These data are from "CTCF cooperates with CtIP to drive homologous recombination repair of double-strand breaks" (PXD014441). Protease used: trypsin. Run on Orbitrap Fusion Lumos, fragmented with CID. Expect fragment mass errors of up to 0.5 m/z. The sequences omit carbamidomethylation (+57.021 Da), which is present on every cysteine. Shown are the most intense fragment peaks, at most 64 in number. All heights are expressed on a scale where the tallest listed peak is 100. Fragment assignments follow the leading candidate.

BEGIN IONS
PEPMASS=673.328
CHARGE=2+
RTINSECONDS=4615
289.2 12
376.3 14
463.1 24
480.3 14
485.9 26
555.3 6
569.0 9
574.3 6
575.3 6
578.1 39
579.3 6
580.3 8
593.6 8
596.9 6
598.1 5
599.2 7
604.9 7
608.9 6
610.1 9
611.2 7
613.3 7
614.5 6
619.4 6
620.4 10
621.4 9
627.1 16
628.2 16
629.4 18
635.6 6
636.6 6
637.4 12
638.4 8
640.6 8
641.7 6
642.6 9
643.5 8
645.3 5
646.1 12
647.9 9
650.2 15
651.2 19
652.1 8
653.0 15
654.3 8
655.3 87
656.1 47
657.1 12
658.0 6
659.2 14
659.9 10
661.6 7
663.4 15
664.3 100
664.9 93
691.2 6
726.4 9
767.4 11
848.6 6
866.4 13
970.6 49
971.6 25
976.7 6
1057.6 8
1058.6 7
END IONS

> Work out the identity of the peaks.
480.3: y4, 726.4: y6 +FV, 970.6: y8 +PF, 485.9: y8^2+, 1057.6: y9 +S, 578.1: y10^2+ +P, 289.2: b2 +[Formyl]-YP, 376.3: b3 +S, 620.4: b5 +PF, 767.4: b6 +F, 866.4: b7 +V, 848.6: b7-H2O, 664.3: precursor-H2O^2+, 971.6: y8 isotope, 1058.6: y9 isotope

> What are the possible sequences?
[Formyl]-YPSPFFVFGEK
Estimated confidence: 0.85

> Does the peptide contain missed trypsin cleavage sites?
No site was missed.